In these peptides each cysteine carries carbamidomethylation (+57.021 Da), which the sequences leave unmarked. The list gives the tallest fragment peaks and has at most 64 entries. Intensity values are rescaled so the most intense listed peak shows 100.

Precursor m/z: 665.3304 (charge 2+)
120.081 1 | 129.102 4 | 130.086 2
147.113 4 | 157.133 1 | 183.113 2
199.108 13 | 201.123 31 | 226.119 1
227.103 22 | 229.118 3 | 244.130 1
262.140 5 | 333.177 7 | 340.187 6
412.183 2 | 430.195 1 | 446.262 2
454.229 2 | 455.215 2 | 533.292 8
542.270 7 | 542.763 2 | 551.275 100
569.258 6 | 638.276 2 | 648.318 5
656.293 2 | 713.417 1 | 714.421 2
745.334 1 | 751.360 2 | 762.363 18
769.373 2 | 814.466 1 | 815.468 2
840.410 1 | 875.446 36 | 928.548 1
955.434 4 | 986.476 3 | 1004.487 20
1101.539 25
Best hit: DLPELNDSIADK (0.99)
PTMs: none
Formula: C56H92N14O23
Monoisotopic mass: 1328.6460 Da
Error: +0.2 ppm
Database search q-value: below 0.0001
Protein's organism: Pisum sativum
Precursor neutral mass: 1328.646 Da
Fragment matches:
y1-H2O+	129.102
y1-NH3+	130.086
y1+	147.113
int PE-CO	199.108
a2+	201.123
int PE	227.103
b2+	229.118
y2-H2O+	244.130
y2+	262.140
y3+	333.177
int LPE	340.187
int LNDS	430.195
y4+	446.262
int PELN	454.229
b4+	455.215
y5+	533.292
y10-H2O++	542.270
y10-NH3++	542.763
y10++	551.275
int PELND	569.258
y6+	648.318
int PELNDS	656.293
y7-NH3+	745.334
y7+	762.363
y8+	875.446
y9-H2O+	986.476
y9+	1004.487
y10+	1101.539

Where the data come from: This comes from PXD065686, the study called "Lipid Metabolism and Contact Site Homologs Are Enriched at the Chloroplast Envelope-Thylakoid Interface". The sample was prepared from Lathyrus oleraceus. Recorded for this sample: material: chloroplast membrane fraction; extract: sucrose gradient membrane fraction, in-gel tryptic digest. Peptides were produced with trypsin as the protease. For these measurements the instrument was Orbitrap Eclipse.